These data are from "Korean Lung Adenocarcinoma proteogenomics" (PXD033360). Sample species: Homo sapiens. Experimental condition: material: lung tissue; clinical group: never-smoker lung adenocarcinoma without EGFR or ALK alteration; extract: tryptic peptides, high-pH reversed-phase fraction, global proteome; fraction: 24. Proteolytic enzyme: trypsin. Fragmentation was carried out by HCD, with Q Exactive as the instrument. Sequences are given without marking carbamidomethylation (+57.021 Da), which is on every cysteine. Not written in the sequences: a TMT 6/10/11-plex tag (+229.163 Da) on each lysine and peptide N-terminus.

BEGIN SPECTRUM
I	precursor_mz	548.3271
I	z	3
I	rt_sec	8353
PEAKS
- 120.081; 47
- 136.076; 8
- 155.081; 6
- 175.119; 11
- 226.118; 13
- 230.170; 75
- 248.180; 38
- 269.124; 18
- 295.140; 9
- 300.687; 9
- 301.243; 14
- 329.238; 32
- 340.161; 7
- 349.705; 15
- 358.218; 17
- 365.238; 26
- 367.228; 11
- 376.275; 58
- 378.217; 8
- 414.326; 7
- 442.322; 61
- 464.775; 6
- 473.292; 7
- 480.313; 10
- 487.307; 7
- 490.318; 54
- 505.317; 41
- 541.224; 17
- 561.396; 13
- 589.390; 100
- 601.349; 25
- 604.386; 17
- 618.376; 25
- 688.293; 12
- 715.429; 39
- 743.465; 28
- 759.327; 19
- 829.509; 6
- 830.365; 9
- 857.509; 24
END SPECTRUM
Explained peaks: {"376.275": "y1+", "490.318": "y2+", "618.376": "y3+", "715.429": "y4+", "358.218": "y4++", "329.238": "b1+", "442.322": "b2+", "589.390": "b3+", "743.465": "b5+", "857.509": "b6+", "473.292": "y2-NH3+", "601.349": "y3-NH3+", "349.705": "y4-NH3++", "301.243": "a1+", "414.326": "a2+", "561.396": "a3+", "829.509": "a6+", "155.081": "internal PG", "226.118": "internal PQ", "269.124": "internal PGN", "340.161": "internal PQN", "120.081": "immonium F", "230.170": "intact tag"}
Best hit: VLFPGNAPQNK (confidence 0.99)
Modifications: only the fixed ones
Elemental formula: C70[13C]8H125N17[15N]2O19
Mass error: -0.8 ppm
Bonds covered: 9 of 10
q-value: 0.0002
Protein: Microtubule-associated protein 1A (MAP1A, P78559)
Position in protein: 265-275
Precursor neutral mass: 1641.959 Da